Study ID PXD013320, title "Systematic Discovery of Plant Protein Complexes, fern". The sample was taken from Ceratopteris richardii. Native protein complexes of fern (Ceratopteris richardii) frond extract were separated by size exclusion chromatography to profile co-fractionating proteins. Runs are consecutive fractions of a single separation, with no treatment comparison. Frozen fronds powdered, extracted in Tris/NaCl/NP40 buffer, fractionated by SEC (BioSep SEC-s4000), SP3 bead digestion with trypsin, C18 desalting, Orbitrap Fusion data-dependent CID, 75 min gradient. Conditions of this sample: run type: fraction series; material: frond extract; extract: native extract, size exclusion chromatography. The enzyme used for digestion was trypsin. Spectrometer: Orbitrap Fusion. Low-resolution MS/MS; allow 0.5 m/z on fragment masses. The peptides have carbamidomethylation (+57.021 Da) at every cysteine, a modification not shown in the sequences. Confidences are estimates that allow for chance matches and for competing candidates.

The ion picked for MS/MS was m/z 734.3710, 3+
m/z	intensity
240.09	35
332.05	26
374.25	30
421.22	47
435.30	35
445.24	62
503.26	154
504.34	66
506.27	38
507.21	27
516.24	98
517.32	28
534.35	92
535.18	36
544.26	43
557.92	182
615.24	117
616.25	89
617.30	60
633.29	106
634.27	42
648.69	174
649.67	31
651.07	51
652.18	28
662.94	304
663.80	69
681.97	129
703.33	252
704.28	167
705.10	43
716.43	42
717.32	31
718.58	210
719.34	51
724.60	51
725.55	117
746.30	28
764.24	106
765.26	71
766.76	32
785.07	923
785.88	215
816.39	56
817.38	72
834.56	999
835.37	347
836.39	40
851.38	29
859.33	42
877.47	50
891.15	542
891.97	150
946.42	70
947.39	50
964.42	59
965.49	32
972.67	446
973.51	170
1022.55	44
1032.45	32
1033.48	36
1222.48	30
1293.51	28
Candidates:
1) ASVYLVDEPLPEEPKEETR 90%
Modified residues: none
Elemental formula: C97H153N23O35
Precursor mass error: +0.6 ppm
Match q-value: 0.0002
Protein match: Uncharacterized protein (KP509_09G022000, A0A8T2TYN5)
Location: 126-144
Species: Ceratopteris richardii
Labelled peaks: 834.56 [y(14)++ or b(15)++], 785.07 [y(13)++], 891.15 [y(15)++], 972.67 [y(16)++], 662.94 [y(11)++], 718.58 [y(12)-H2O++], 557.92 [y(9)++], 648.69 [b(12)-H2O++ or y(16)+++], 681.97 [y(17)+++], 615.24 [b(6)-H2O], 633.29 [b(6)], 516.24 [y(4)-H2O or b(5)-H2O], 534.35 [y(4) or b(5)], 877.47 [b(8)], 421.22 [b(4)], 634.27 [b(6) iso1], 240.09 [b(3)-H2O]